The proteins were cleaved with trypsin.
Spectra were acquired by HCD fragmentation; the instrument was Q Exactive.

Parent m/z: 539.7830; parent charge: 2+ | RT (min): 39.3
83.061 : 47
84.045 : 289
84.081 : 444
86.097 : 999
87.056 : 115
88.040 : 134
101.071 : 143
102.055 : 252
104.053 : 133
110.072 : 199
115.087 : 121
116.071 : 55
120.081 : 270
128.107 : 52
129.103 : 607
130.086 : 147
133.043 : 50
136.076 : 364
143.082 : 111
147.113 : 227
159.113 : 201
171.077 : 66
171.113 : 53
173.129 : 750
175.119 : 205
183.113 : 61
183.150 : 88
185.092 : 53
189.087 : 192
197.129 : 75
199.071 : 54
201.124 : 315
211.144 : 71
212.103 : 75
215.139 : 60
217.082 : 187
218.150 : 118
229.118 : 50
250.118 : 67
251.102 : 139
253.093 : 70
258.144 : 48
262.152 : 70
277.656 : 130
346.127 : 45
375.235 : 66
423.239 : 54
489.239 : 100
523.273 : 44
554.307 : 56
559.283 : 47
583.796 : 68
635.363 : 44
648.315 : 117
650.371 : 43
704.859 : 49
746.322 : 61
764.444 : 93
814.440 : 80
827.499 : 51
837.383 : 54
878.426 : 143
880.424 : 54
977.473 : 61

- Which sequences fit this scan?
  SINEM[+15.9949]LLSR (prob. 0.99)

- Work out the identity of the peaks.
  immonium E-H2O 84.045; immonium L/I 86.097; immonium N 87.056; immonium E 102.055; immonium M 104.053; a2 173.129; y1 175.119; b2-H2O 183.113; b2 201.124; y2 262.152; y3 375.235; y7-CH4SO 814.440

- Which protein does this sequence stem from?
  Probable E3 ubiquitin-protein ligase HECTD4 (HECTD4, Q9Y4D8, Homo sapiens), residues 78 to 86 (other genes whose proteins hold it: 1).

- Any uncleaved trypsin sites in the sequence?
  No, none.

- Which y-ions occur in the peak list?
  y1, y2 and y3.

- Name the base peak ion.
  m/z 86.097 is due to immonium L/I, that is, the immonium ion of leucine or isoleucine.